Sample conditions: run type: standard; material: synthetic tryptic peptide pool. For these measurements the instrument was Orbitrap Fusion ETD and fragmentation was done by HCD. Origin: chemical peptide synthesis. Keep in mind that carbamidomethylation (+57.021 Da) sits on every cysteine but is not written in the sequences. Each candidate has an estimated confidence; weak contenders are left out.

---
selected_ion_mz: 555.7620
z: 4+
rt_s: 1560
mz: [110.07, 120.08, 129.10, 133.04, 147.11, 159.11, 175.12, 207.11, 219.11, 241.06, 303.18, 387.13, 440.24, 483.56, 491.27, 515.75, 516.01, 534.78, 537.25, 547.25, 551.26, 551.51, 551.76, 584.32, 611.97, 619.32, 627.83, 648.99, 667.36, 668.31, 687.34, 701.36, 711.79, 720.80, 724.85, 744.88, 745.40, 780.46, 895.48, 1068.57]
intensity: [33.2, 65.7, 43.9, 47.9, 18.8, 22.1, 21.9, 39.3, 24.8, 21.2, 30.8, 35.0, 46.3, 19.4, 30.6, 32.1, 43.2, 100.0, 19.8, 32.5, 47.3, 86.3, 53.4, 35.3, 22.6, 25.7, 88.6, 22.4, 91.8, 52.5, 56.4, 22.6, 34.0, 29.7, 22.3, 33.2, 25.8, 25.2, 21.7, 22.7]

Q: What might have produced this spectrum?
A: CPECGKSFSVSSNLINHQR
Assignment confidence: very strong

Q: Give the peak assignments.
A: y1+ (175.12); y2+ (303.18); y3+ (440.24); y5+ (667.36); y8++ (491.27); y9++ (534.78); y10++ (584.32); y11++ (627.83); y12++ (701.36); y13++ (744.88); y16+++ (611.97); y18+++ (687.34); y18++++ (515.75); b3+ (387.13); b13++ (720.80); y4-NH3+ (537.25); y11-NH3++ (619.32); b13-H2O++ (711.79); a1+ (133.04); prec-H2O++++ (551.26); prec-NH3++++ (551.51); H immonium (110.07); F immonium (120.08); y18++++ M+1 (516.01); prec-NH3++++ M+1 (551.76); y13++ M+1 (745.40)